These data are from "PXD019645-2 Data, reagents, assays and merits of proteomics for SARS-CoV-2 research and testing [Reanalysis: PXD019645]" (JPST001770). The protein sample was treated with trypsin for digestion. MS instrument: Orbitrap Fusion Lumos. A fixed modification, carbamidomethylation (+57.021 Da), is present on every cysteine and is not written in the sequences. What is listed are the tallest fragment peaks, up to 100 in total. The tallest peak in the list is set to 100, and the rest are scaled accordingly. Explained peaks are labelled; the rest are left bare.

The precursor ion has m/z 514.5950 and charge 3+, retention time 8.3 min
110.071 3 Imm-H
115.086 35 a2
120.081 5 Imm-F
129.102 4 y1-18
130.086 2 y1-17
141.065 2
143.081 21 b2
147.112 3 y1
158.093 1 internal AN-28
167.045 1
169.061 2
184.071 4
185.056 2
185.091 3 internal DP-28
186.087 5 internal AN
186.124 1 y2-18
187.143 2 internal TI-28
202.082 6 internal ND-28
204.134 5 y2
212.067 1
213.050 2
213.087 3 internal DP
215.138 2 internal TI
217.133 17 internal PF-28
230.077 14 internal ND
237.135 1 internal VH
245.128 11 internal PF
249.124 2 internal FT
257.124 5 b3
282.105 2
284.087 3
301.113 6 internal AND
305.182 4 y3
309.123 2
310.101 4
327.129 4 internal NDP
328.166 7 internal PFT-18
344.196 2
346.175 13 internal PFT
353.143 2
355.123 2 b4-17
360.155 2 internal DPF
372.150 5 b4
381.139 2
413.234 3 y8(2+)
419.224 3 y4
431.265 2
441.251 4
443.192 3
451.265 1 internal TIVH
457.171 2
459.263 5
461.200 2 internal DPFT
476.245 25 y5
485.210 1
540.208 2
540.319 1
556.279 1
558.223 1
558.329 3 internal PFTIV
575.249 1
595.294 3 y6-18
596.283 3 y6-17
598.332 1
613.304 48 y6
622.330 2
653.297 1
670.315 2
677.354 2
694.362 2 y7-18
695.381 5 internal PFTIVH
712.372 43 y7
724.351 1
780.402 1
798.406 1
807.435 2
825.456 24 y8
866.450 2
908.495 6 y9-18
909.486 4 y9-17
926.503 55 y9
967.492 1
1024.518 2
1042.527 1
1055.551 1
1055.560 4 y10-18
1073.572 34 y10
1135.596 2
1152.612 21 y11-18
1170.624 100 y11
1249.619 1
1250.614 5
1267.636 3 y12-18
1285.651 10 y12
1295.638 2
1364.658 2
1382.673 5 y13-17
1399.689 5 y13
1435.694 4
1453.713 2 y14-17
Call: AANDPFTIVHGNTGK (prob. 0.99)
Modifications: none
Theoretical neutral mass: 1540.7634 Da
Mass error: -0.2 ppm
Bonds covered: 13 of 14